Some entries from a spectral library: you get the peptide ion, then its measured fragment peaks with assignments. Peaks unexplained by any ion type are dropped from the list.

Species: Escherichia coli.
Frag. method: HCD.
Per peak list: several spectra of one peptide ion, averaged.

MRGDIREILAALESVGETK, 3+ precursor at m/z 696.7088
147.114 32 y1
230.152 17 y2-18
244.131 8 internal-SVG
248.162 75 y2
271.124 8 b2-17
359.195 8 y3-18
434.227 25 y4
460.200 100 b4
578.321 10 b10^2+
613.841 19 b11^2+
670.384 18 b12^2+
690.709 28 precursor-18^3+
734.905 39 b13^2+
749.372 9 y7
769.421 27 b14-18^2+
778.421 45 b14^2+
814.969 81 y15^2+
827.956 17 b15^2+
841.406 8 b7-17
856.466 39 b16^2+
862.458 9 y8
920.989 95 b17^2+
933.496 12 y9
954.492 9 b8-17
962.507 9 b18-18^2+
971.514 16 b8
1004.532 10 y10
Conf.: 99%

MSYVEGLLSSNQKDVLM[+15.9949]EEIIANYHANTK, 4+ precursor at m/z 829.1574
102.055 9 immonium E
104.053 27 immonium M
110.072 12 immonium H
129.102 14 y1-18
130.086 8 y1-17
136.076 100 immonium Y
147.113 12 y1
187.072 8 internal-EG
191.085 23 a2
201.122 9 internal-LS
215.103 12 internal-DV
219.080 23 b2
223.107 9 internal-SY-28
229.118 10 internal-VE
235.144 26 internal-YV-28
251.103 10 internal-SY
263.139 12 internal-YV
286.138 8 internal-VEG
300.157 12 internal-EGL
364.133 45 b3-18
382.143 28 b3
406.125 8 internal-M[+15.9949]EE
433.241 13 y4
453.218 12 a4
481.210 8 b4
570.297 20 y5
733.367 9 y6
845.417 14 y22^3+
847.409 23 y7
848.401 11 y7 13C
918.444 46 y8
1031.526 37 y9
1144.621 13 y10
1211.091 11 y21^2+
Conf.: 99%